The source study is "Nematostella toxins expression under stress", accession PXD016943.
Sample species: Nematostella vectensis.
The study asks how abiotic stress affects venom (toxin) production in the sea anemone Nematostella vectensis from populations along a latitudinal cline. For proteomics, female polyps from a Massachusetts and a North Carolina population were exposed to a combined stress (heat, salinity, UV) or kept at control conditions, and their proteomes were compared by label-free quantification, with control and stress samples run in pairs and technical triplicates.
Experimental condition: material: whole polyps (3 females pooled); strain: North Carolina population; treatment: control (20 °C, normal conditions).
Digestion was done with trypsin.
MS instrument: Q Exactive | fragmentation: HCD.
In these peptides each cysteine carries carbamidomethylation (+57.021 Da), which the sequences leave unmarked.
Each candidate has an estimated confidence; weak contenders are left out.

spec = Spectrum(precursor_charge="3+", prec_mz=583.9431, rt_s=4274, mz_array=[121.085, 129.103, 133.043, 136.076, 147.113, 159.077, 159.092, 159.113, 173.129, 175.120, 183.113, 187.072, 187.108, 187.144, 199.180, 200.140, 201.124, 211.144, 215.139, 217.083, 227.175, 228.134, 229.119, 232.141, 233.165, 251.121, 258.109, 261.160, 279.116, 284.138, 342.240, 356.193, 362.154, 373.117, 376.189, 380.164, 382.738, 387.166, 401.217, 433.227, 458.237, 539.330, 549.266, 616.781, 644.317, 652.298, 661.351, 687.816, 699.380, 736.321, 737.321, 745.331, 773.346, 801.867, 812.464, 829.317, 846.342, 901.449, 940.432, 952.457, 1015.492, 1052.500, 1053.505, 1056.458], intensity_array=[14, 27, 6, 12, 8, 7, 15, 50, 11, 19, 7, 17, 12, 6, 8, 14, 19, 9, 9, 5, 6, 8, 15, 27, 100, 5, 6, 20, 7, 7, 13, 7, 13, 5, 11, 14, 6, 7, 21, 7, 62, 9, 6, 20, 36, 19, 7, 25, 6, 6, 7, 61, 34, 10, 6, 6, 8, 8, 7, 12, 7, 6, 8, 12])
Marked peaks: 175.120 is y1, 232.141 is y2, 458.237 is y4, 644.317 is y5, 901.449 is y7, 1015.492 is y8, 616.781 is y10^2, 652.298 is y11^2, 687.816 is y12^2, 745.331 is y13^2, 801.867 is y14^2, 261.160 is b2, 376.189 is b3, 736.321 is y13-18^2, 233.165 is a2, 159.077 is int DA-28, 187.072 is int DA, 201.124 is int LD-28, 229.119 is int LD, 258.109 is int DAA, 284.138 is int WP, 133.043 is imm(C(cam)), 159.092 is imm(W)
Candidate sequences:
* FLDAAGCNKEWPEGR, 0.99
Molecular formula: C76H112N22O24S | Error: +7.7 ppm | Share of listed intensity explained: 54% | Bond coverage: 11 of 14 | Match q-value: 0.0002 | Measured neutral mass: 1748.807 Da | Residues whose order the peaks leave open: G6-C7, K9-E10, P12-E13